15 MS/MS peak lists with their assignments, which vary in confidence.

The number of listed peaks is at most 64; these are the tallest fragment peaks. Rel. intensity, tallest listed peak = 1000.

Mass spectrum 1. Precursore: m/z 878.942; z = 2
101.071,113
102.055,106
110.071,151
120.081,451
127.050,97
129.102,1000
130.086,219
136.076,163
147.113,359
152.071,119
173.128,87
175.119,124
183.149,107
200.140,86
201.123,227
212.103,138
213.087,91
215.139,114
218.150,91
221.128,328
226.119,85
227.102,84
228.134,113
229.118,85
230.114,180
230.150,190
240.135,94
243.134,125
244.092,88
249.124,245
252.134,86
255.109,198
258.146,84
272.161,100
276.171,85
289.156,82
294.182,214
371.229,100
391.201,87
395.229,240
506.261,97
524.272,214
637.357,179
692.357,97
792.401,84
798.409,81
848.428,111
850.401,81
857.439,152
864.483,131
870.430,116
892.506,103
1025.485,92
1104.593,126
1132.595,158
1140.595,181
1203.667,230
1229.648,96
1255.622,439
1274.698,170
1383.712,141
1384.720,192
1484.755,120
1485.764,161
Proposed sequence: (ac)-TQTKDFENLLETFK at M+1
How sure: 90%
Other possibilities: (ac)-TQ(deam)TKDFENLLETFK 10%
Deamidation and a 13C precursor both add about 1 Da.
Marked peaks (first sequence):
101.071,113 (imm(Q))
102.055,106 (imm(E))
110.071,151 (?)
120.081,451 (imm(F))
127.050,97 (?)
129.102,1000 (y1-H2O)
130.086,219 (y1-NH3)
136.076,163 (?)
147.113,359 (y1)
152.071,119 (?)
173.128,87 (?)
175.119,124 (?)
183.149,107 (?)
200.140,86 (?)
201.123,227 (?)
212.103,138 (?)
213.087,91 (?)
215.139,114 (?)
218.150,91 (?)
221.128,328 (?)
226.119,85 (?)
227.102,84 (?)
228.134,113 (?)
229.118,85 (?)
230.114,180 (?)
230.150,190 (?)
240.135,94 (?)
243.134,125 (?)
244.092,88 (?)
249.124,245 (?)
252.134,86 (?)
255.109,198 (?)
258.146,84 (?)
272.161,100 (?)
276.171,85 (y2-H2O)
289.156,82 (?)
294.182,214 (y2)
371.229,100 (?)
391.201,87 (int KDF)
395.229,240 (y3)
506.261,97 (y4-H2O)
524.272,214 (y4)
637.357,179 (y5)
692.357,97 (y11^2)
792.401,84 (?)
798.409,81 (y13-NH3^2)
848.428,111 (?)
850.401,81 (?)
857.439,152 (?)
864.483,131 (y7)
870.430,116 (?)
892.506,103 (?)
1025.485,92 (?)
1104.593,126 (?)
1132.595,158 (?)
1140.595,181 (y9)
1203.667,230 (?)
1229.648,96 (?)
1255.622,439 (y10)
1274.698,170 (?)
1383.712,141 (y11)
1384.720,192 (y11+i)
1484.755,120 (y12)
1485.764,161 (y12+i)

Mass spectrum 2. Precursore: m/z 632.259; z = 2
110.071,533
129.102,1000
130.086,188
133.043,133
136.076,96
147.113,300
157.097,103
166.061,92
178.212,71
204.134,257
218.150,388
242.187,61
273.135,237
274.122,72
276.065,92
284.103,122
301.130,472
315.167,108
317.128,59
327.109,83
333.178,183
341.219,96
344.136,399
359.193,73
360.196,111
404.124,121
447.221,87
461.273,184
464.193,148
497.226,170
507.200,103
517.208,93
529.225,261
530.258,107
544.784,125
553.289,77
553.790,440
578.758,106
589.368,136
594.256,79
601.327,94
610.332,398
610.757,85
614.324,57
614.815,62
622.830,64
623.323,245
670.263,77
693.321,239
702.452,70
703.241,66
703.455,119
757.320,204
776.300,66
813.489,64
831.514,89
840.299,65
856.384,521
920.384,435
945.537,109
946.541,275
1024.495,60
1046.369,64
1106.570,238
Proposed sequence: (ac)-YHYYM(ox)NDAK at M+1
How sure: 90%
Other possibilities: nothing close
Marked peaks:
110.071,533 (imm(H))
129.102,1000 (y1-H2O)
130.086,188 (y1-NH3)
133.043,133 (?)
136.076,96 (imm(Y))
147.113,300 (y1)
157.097,103 (?)
166.061,92 (?)
178.212,71 (?)
204.134,257 (?)
218.150,388 (y2)
242.187,61 (?)
273.135,237 (?)
274.122,72 (?)
276.065,92 (?)
284.103,122 (?)
301.130,472 (?)
315.167,108 (y3-H2O)
317.128,59 (?)
327.109,83 (?)
333.178,183 (y3)
341.219,96 (?)
344.136,399 (?)
359.193,73 (?)
360.196,111 (?)
404.124,121 (?)
447.221,87 (y4)
461.273,184 (?)
464.193,148 (int HYY)
497.226,170 (y8-CH4SO^2)
507.200,103 (?)
517.208,93 (?)
529.225,261 (y8^2)
530.258,107 (y5-CH4SO)
544.784,125 (?)
553.289,77 (?)
553.790,440 (?)
578.758,106 (?)
589.368,136 (?)
594.256,79 (y5)
601.327,94 (?)
610.332,398 (?)
610.757,85 (?)
614.324,57 (?)
614.815,62 (?)
622.830,64 (?)
623.323,245 (?)
670.263,77 (?)
693.321,239 (y6-CH4SO)
702.452,70 (?)
703.241,66 (?)
703.455,119 (?)
757.320,204 (y6)
776.300,66 (?)
813.489,64 (?)
831.514,89 (?)
840.299,65 (?)
856.384,521 (y7-CH4SO)
920.384,435 (y7)
945.537,109 (?)
946.541,275 (?)
1024.495,60 (?)
1046.369,64 (?)
1106.570,238 (?)

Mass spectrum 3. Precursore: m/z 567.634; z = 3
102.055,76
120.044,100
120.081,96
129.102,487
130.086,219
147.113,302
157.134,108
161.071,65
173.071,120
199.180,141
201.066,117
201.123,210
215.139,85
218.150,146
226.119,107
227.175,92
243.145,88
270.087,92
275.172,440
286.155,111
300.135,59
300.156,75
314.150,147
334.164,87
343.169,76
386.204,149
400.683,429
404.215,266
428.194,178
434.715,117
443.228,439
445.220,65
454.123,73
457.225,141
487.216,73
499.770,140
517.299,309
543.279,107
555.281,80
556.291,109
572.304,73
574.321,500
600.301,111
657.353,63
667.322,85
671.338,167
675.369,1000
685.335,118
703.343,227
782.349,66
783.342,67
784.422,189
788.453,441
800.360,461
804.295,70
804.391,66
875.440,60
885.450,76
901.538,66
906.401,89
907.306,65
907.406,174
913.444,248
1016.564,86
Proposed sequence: AN(deam)RLDNN(deam)IIN(deam)VNLSK
How sure: 35%
Other possibilities: AN(deam)RLDNN(deam)IINVN(deam)LSK 25%; ANRLDN(deam)N(deam)IIN(deam)VNLSK 20%; ANRLDN(deam)N(deam)IINVN(deam)LSK 15%
Same sequence; the site is what is uncertain.
Marked peaks (first sequence):
102.055,76 (?)
120.044,100 (?)
120.081,96 (?)
129.102,487 (y1-H2O)
130.086,219 (y1-NH3)
147.113,302 (y1)
157.134,108 (?)
161.071,65 (?)
173.071,120 (?)
199.180,141 (int II-CO)
201.066,117 (?)
201.123,210 (int LS)
215.139,85 (?)
218.150,146 (?)
226.119,107 (?)
227.175,92 (int II)
243.145,88 (?)
270.087,92 (?)
275.172,440 (?)
286.155,111 (?)
300.135,59 (?)
300.156,75 (?)
314.150,147 (?)
334.164,87 (b6-H2O^2)
343.169,76 (b3)
386.204,149 (?)
400.683,429 (b7^2)
404.215,266 (?)
428.194,178 (?)
434.715,117 (?)
443.228,439 (?)
445.220,65 (?)
454.123,73 (?)
457.225,141 (b8^2)
487.216,73 (?)
499.770,140 (?)
517.299,309 (?)
543.279,107 (?)
555.281,80 (?)
556.291,109 (?)
572.304,73 (?)
574.321,500 (?)
600.301,111 (?)
657.353,63 (y6-H2O)
667.322,85 (b6-H2O)
671.338,167 (?)
675.369,1000 (y6)
685.335,118 (b6)
703.343,227 (?)
782.349,66 (b7-H2O)
783.342,67 (b7-NH3)
784.422,189 (?)
788.453,441 (y7)
800.360,461 (b7)
804.295,70 (?)
804.391,66 (?)
875.440,60 (?)
885.450,76 (a8)
901.538,66 (y8)
906.401,89 (?)
907.306,65 (?)
907.406,174 (?)
913.444,248 (b8)
1016.564,86 (y9)

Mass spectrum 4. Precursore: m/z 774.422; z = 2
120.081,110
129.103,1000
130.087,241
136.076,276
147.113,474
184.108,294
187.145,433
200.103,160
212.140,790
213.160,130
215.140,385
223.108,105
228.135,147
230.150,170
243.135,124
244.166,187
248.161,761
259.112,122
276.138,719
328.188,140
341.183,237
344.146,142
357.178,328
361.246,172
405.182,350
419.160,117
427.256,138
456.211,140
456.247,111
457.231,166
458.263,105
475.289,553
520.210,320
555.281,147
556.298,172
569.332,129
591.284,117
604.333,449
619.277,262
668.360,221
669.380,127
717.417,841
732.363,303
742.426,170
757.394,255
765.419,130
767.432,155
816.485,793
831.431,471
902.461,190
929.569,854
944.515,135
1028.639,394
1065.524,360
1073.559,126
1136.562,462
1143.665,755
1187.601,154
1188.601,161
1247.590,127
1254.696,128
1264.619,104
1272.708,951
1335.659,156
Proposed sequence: M(ox)KEDVLVLENITK
How sure: 99%
Other possibilities: nothing close
Marked peaks:
120.081,110 (?)
129.103,1000 (y1-H2O)
130.087,241 (y1-NH3)
136.076,276 (?)
147.113,474 (y1)
184.108,294 (?)
187.145,433 (int IT-CO)
200.103,160 (?)
212.140,790 (b2-CH4SO)
213.160,130 (int VL)
215.140,385 (int IT)
223.108,105 (?)
228.135,147 (int NI)
230.150,170 (y2-H2O)
243.135,124 (int LE)
244.166,187 (?)
248.161,761 (y2)
259.112,122 (b2-NH3)
276.138,719 (b2)
328.188,140 (int DVL)
341.183,237 (b3-CH4SO)
344.146,142 (int EDV)
357.178,328 (int LEN)
361.246,172 (y3)
405.182,350 (b3)
419.160,117 (?)
427.256,138 (int DVLV)
456.211,140 (b4-CH4SO)
456.247,111 (int VLEN)
457.231,166 (int EDVL)
458.263,105 (y4-NH3)
475.289,553 (y4)
520.210,320 (b4)
555.281,147 (b5-CH4SO)
556.298,172 (?)
569.332,129 (?)
591.284,117 (a5)
604.333,449 (y5)
619.277,262 (b5)
668.360,221 (b6-CH4SO)
669.380,127 (?)
717.417,841 (y6)
732.363,303 (b6)
742.426,170 (precursor-CH4SO^2)
757.394,255 (?)
765.419,130 (precursor-H2O^2)
767.432,155 (b7-CH4SO)
816.485,793 (y7)
831.431,471 (b7)
902.461,190 (?)
929.569,854 (y8)
944.515,135 (b8)
1028.639,394 (y9)
1065.524,360 (?)
1073.559,126 (b9)
1136.562,462 (?)
1143.665,755 (y10)
1187.601,154 (b10)
1188.601,161 (b10+i)
1247.590,127 (?)
1254.696,128 (y11-H2O)
1264.619,104 (?)
1272.708,951 (y11)
1335.659,156 (?)

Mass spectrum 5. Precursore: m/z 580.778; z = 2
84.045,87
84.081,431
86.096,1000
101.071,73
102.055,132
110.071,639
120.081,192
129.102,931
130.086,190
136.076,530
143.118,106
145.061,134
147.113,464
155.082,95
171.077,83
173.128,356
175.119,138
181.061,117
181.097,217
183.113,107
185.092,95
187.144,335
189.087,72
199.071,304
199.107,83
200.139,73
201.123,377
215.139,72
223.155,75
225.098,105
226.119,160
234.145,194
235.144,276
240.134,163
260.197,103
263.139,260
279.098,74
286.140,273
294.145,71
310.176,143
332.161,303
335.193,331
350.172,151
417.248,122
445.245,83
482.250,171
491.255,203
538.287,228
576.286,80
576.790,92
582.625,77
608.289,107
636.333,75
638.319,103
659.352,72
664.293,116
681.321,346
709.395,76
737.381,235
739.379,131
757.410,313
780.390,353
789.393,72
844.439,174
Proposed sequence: unidentified

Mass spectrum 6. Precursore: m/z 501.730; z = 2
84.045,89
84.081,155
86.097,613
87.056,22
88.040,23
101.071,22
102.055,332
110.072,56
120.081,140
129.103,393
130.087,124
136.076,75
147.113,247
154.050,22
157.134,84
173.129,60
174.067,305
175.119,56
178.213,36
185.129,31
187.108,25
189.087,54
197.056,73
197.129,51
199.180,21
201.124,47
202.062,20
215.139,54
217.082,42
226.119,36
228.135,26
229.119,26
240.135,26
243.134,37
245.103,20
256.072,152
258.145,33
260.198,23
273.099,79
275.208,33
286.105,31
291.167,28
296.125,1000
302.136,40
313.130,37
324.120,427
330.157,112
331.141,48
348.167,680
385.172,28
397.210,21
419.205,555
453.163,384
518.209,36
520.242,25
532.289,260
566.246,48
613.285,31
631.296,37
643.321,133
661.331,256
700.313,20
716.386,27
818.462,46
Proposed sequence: no reliable match

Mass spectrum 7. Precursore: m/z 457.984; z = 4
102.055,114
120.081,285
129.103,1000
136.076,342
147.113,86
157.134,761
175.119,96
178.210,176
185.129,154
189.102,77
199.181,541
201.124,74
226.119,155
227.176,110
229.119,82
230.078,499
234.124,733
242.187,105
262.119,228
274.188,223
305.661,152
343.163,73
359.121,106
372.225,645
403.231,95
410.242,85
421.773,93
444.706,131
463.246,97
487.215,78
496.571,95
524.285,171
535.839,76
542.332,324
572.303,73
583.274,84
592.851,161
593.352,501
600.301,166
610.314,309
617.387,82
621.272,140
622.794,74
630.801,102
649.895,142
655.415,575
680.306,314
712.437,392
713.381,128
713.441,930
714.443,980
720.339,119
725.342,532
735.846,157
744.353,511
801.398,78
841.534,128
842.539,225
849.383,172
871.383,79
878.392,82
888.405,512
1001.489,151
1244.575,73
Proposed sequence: unassigned

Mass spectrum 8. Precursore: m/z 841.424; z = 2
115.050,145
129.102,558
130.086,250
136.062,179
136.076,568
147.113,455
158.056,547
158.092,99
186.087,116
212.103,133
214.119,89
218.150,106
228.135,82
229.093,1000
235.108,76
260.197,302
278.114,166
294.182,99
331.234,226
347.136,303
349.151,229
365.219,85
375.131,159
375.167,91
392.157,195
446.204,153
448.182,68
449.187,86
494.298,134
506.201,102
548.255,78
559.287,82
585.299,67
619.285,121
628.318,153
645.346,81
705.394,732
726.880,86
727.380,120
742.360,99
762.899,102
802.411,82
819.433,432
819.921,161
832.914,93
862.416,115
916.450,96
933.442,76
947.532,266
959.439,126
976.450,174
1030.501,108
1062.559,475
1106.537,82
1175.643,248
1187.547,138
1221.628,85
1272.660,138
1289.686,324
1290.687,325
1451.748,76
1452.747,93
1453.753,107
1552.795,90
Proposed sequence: not identified

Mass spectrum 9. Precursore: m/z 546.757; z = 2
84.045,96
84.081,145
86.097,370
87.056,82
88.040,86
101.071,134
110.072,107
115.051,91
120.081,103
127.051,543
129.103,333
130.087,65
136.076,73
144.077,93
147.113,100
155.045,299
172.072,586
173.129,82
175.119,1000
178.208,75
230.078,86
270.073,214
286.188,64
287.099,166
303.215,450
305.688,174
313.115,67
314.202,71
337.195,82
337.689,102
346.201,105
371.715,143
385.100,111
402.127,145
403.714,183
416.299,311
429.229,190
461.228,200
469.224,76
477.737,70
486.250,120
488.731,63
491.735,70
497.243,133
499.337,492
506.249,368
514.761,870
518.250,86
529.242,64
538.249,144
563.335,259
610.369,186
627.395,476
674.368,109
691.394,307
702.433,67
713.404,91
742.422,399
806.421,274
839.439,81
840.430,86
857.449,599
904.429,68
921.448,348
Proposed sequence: GNDDQM(ox)IKR
How sure: 99%
Other possibilities: nothing close
Marked peaks:
84.045,96 (imm(Q-NH3))
84.081,145 (imm(K-NH3))
86.097,370 (imm(L/I))
87.056,82 (imm(N))
88.040,86 (imm(D))
101.071,134 (imm(Q))
110.072,107 (?)
115.051,91 (?)
120.081,103 (?)
127.051,543 (?)
129.103,333 (?)
130.087,65 (?)
136.076,73 (?)
144.077,93 (a2)
147.113,100 (?)
155.045,299 (b2-NH3)
172.072,586 (b2)
173.129,82 (?)
175.119,1000 (y1)
178.208,75 (?)
230.078,86 (int ND)
270.073,214 (b3-NH3)
286.188,64 (y2-NH3)
287.099,166 (b3)
303.215,450 (y2)
305.688,174 (?)
313.115,67 (?)
314.202,71 (y5-CH4SO^2)
337.195,82 (?)
337.689,102 (y5-NH3^2)
346.201,105 (y5^2)
371.715,143 (y6-CH4SO^2)
385.100,111 (b4-NH3)
402.127,145 (b4)
403.714,183 (y6^2)
416.299,311 (y3)
429.229,190 (y7-CH4SO^2)
461.228,200 (y7^2)
469.224,76 (?)
477.737,70 (?)
486.250,120 (y8-CH4SO^2)
488.731,63 (?)
491.735,70 (?)
497.243,133 (?)
499.337,492 (y4-CH4SO)
506.249,368 (?)
514.761,870 (precursor-CH4SO^2)
518.250,86 (y8^2)
529.242,64 (?)
538.249,144 (precursor-NH3^2)
563.335,259 (y4)
610.369,186 (?)
627.395,476 (y5-CH4SO)
674.368,109 (y5-NH3)
691.394,307 (y5)
702.433,67 (?)
713.404,91 (?)
742.422,399 (y6-CH4SO)
806.421,274 (y6)
839.439,81 (?)
840.430,86 (?)
857.449,599 (y7-CH4SO)
904.429,68 (y7-NH3)
921.448,348 (y7)

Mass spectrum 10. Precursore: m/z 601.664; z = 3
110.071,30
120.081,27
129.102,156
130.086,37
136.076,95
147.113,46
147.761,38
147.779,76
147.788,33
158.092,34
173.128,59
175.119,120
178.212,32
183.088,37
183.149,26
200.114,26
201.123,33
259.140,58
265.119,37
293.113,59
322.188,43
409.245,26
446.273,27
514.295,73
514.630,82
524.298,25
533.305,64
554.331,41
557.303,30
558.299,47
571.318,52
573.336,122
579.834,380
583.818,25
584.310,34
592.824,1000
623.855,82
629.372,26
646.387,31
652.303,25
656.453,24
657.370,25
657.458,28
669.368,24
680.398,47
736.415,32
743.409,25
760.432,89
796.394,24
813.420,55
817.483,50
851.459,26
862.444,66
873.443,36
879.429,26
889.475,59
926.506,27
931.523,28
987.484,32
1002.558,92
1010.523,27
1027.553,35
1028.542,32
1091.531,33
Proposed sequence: unknown

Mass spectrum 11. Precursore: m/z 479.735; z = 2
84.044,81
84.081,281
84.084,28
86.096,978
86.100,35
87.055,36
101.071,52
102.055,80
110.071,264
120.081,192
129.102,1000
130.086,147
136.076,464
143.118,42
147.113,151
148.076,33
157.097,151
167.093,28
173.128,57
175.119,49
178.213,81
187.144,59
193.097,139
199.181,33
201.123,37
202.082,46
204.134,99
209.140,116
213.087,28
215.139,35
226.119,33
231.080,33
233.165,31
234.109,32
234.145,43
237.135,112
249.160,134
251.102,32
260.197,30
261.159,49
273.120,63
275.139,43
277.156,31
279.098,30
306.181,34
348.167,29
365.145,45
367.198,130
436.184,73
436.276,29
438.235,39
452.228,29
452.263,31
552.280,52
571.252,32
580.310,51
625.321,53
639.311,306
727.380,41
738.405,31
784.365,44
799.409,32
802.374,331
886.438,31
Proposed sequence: (ac)-IYSNAYGK at M+1
How sure: 90%
Other possibilities: nothing close
Marked peaks:
84.044,81 (?)
84.081,281 (imm(K-NH3))
84.084,28 (?)
86.096,978 (imm(L/I))
86.100,35 (?)
87.055,36 (imm(N))
101.071,52 (?)
102.055,80 (?)
110.071,264 (?)
120.081,192 (?)
129.102,1000 (y1-H2O)
130.086,147 (y1-NH3)
136.076,464 (imm(Y))
143.118,42 (?)
147.113,151 (y1)
148.076,33 (?)
157.097,151 (?)
167.093,28 (?)
173.128,57 (?)
175.119,49 (?)
178.213,81 (?)
187.144,59 (?)
193.097,139 (?)
199.181,33 (?)
201.123,37 (?)
202.082,46 (?)
204.134,99 (y2)
209.140,116 (?)
213.087,28 (?)
215.139,35 (?)
226.119,33 (?)
231.080,33 (?)
233.165,31 (?)
234.109,32 (?)
234.145,43 (?)
237.135,112 (?)
249.160,134 (?)
251.102,32 (?)
260.197,30 (?)
261.159,49 (?)
273.120,63 (int SNA)
275.139,43 (?)
277.156,31 (?)
279.098,30 (?)
306.181,34 (?)
348.167,29 (?)
365.145,45 (int YSN)
367.198,130 (y3)
436.184,73 (int YSNA)
436.276,29 (?)
438.235,39 (y4)
452.228,29 (?)
452.263,31 (?)
552.280,52 (y5)
571.252,32 (?)
580.310,51 (?)
625.321,53 (?)
639.311,306 (y6)
727.380,41 (?)
738.405,31 (?)
784.365,44 (y7-H2O)
799.409,32 (?)
802.374,331 (y7)
886.438,31 (?)

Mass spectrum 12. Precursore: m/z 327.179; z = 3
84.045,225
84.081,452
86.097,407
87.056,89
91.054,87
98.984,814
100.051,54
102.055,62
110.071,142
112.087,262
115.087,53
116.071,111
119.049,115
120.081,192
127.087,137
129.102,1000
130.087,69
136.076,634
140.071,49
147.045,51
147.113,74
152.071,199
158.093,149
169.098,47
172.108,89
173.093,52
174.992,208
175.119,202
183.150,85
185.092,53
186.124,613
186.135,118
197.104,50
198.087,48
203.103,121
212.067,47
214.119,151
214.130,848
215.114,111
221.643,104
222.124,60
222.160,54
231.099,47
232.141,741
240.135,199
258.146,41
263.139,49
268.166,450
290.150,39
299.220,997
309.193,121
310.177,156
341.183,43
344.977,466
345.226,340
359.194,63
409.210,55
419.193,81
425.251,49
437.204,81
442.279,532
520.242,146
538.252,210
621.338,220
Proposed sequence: no peptide assigned

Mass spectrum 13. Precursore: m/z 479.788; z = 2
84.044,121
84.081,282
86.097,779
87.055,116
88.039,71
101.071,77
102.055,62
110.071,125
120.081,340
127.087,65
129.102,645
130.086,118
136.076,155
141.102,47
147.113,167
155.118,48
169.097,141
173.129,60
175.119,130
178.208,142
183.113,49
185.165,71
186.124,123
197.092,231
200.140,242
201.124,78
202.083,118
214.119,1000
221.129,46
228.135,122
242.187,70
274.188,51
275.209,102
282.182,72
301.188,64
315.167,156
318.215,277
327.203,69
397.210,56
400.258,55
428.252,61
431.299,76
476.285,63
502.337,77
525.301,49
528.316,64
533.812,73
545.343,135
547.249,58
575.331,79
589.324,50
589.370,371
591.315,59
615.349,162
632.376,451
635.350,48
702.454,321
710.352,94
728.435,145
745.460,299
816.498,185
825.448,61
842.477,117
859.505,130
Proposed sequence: (ac)-VNISNIKK at M+1
How sure: 90%
Other possibilities: nothing close
Marked peaks:
84.044,121 (?)
84.081,282 (imm(K-NH3))
86.097,779 (imm(L/I))
87.055,116 (imm(N))
88.039,71 (?)
101.071,77 (?)
102.055,62 (?)
110.071,125 (?)
120.081,340 (?)
127.087,65 (?)
129.102,645 (y1-H2O)
130.086,118 (y1-NH3)
136.076,155 (?)
141.102,47 (?)
147.113,167 (y1)
155.118,48 (?)
169.097,141 (?)
173.129,60 (?)
175.119,130 (?)
178.208,142 (?)
183.113,49 (?)
185.165,71 (?)
186.124,123 (?)
197.092,231 (?)
200.140,242 (?)
201.124,78 (?)
202.083,118 (?)
214.119,1000 (?)
221.129,46 (?)
228.135,122 (a2)
242.187,70 (?)
274.188,51 (?)
275.209,102 (y2)
282.182,72 (?)
301.188,64 (?)
315.167,156 (int NIS)
318.215,277 (?)
327.203,69 (?)
397.210,56 (?)
400.258,55 (?)
428.252,61 (int ISNI)
431.299,76 (?)
476.285,63 (?)
502.337,77 (y4)
525.301,49 (?)
528.316,64 (?)
533.812,73 (?)
545.343,135 (?)
547.249,58 (?)
575.331,79 (?)
589.324,50 (?)
589.370,371 (y5)
591.315,59 (?)
615.349,162 (?)
632.376,451 (?)
635.350,48 (?)
702.454,321 (y6)
710.352,94 (?)
728.435,145 (?)
745.460,299 (?)
816.498,185 (y7)
825.448,61 (?)
842.477,117 (?)
859.505,130 (?)

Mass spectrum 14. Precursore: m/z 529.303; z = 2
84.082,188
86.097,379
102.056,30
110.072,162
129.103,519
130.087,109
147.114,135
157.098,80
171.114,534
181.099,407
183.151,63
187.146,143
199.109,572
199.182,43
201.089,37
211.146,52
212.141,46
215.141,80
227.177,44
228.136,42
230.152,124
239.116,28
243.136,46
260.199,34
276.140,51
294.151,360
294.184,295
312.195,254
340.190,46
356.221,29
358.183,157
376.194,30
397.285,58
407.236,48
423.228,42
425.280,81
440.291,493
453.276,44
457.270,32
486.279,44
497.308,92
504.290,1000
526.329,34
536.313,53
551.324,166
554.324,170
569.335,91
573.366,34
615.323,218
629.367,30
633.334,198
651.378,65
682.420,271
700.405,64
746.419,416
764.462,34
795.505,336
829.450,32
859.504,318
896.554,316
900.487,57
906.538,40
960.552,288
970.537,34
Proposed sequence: PTILEPIM(ox)K
How sure: 99%
Other possibilities: nothing close
Marked peaks:
84.082,188 (imm(K-NH3))
86.097,379 (imm(L/I))
102.056,30 (imm(E))
110.072,162 (?)
129.103,519 (y1-H2O)
130.087,109 (y1-NH3)
147.114,135 (y1)
157.098,80 (?)
171.114,534 (a2)
181.099,407 (b2-H2O)
183.151,63 (int PI-CO)
187.146,143 (int TI-CO)
199.109,572 (b2)
199.182,43 (int IL-CO)
201.089,37 (?)
211.146,52 (int PI)
212.141,46 (?)
215.141,80 (int TI)
227.177,44 (int IL)
228.136,42 (?)
230.152,124 (y2-CH4SO)
239.116,28 (?)
243.136,46 (int LE)
260.199,34 (?)
276.140,51 (y2-H2O)
294.151,360 (y2)
294.184,295 (b3-H2O)
312.195,254 (b3)
340.190,46 (int LEP)
356.221,29 (int ILE)
358.183,157 (int PIM(ox))
376.194,30 (?)
397.285,58 (a4)
407.236,48 (y3)
423.228,42 (?)
425.280,81 (b4)
440.291,493 (y4-CH4SO)
453.276,44 (int ILEP)
457.270,32 (int TILE)
486.279,44 (y4-H2O)
497.308,92 (precursor-CH4SO^2)
504.290,1000 (y4)
526.329,34 (a5)
536.313,53 (b5-H2O)
551.324,166 (?)
554.324,170 (b5)
569.335,91 (y5-CH4SO)
573.366,34 (?)
615.323,218 (y5-H2O)
629.367,30 (?)
633.334,198 (y5)
651.378,65 (b6)
682.420,271 (y6-CH4SO)
700.405,64 (?)
746.419,416 (y6)
764.462,34 (b7)
795.505,336 (y7-CH4SO)
829.450,32 (?)
859.504,318 (y7)
896.554,316 (y8-CH4SO)
900.487,57 (?)
906.538,40 (?)
960.552,288 (y8)
970.537,34 (?)

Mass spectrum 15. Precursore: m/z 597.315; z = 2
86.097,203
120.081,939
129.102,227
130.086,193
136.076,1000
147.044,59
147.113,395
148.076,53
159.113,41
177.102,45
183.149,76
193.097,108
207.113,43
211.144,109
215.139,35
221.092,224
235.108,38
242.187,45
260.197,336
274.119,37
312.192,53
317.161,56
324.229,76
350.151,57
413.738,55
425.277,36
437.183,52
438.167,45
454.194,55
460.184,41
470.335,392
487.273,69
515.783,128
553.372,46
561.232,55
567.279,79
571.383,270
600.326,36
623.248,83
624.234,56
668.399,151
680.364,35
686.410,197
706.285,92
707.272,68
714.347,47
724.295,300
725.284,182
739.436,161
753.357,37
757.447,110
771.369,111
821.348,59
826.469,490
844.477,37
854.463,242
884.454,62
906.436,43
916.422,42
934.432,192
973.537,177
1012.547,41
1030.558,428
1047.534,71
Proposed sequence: unidentified

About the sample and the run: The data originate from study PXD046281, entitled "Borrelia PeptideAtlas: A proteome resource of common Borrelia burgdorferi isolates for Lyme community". The sample material stems from Borreliella burgdorferi.